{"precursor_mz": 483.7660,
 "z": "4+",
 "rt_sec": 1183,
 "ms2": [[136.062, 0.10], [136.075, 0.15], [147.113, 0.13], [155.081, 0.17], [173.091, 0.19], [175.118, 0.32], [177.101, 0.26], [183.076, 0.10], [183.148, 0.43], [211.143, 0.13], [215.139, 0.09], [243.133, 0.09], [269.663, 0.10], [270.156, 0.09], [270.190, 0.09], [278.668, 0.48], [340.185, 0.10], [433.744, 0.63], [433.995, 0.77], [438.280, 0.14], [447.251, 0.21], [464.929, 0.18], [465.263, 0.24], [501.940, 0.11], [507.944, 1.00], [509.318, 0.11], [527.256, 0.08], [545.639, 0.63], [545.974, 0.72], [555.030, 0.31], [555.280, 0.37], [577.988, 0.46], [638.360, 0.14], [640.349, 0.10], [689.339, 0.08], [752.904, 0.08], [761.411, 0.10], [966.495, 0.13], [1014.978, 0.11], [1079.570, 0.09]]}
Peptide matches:
#1 EAPIEILQRNPDQPRR: almost certain
Precursor error: +0.6 ppm | Intensity explained: 62% | Cleavages seen: 7 of 15 | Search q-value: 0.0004 | Protein: Chromosome-partitioning protein ParB (parB, B8GW30) | Species: Caulobacter vibrioides | Order not shown by the fragments: E1-A2, L7-D12, Q13-R15
Identified fragments:
175.12,y1
278.67,y4 2+
640.35,y10 2+
464.93,y11 3+
761.41,y12 2+
507.94,y12 3+
545.64,y13 3+
577.99,y14 3+
433.74,y14 4+
270.16,y4-NH3 2+
183.08,b2-H2O
173.09,a2
340.19,internal-PIE
434.00,y14 4+ 13C
465.26,y11 3+ 13C
545.97,y13 3+ 13C

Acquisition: Material from Caulobacter vibrioides NA1000 was analysed. Conditions of this sample: strain: NA1000; material: cells; genotype: wild type; time: exponential phase; medium: PYE; extract: SCX fraction, IMAC phosphopeptide enrichment. Digestion was done with trypsin. MS2 spectra: HCD, acquired on Q Exactive.